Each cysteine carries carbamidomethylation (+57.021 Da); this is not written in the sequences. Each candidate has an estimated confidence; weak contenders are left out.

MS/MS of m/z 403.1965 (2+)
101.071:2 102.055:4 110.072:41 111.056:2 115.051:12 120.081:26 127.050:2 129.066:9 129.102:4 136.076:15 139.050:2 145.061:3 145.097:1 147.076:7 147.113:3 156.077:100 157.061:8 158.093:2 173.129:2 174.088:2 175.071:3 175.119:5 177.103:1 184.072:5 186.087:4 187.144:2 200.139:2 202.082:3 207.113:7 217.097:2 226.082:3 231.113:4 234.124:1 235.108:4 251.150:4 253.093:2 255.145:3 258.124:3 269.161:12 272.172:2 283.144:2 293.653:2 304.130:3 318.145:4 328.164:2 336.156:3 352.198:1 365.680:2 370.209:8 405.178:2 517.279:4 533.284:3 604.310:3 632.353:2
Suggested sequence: GGSSFTLH [confident, 99%]
Modifications: none
Chemical formula: C35H52N10O12
Precursor error: +2.3 ppm
Explained intensity: 75%
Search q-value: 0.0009
Observed mass: 804.378 Da
Termini: one end was not made by the enzyme
Residues the ladder does not order: none
Matched peaks: 110.072 (immonium H), 115.051 (b(2)), 120.081 (immonium F), 127.050 (internal GS-18), 145.061 (internal GS), 147.076 (internal SS-28), 156.077 (y(1)), 157.061 (internal SS-18), 174.088 (a(3)), 175.071 (internal SS), 184.072 (b(3)-18), 202.082 (b(3)), 207.113 (internal SF-28), 217.097 (internal SF-18), 235.108 (internal SF), 251.150 (y(2)-18), 269.161 (y(2)), 293.653 (y(5)-18(2+)), 318.145 (internal SFT-18), 336.156 (internal SFT), 352.198 (y(3)-18), 365.680 (y(7)-18(2+)), 370.209 (y(3)), 517.279 (y(4)), 604.310 (y(5))

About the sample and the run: Peptides were generated by digestion with trypsin. Data were collected on Q Exactive.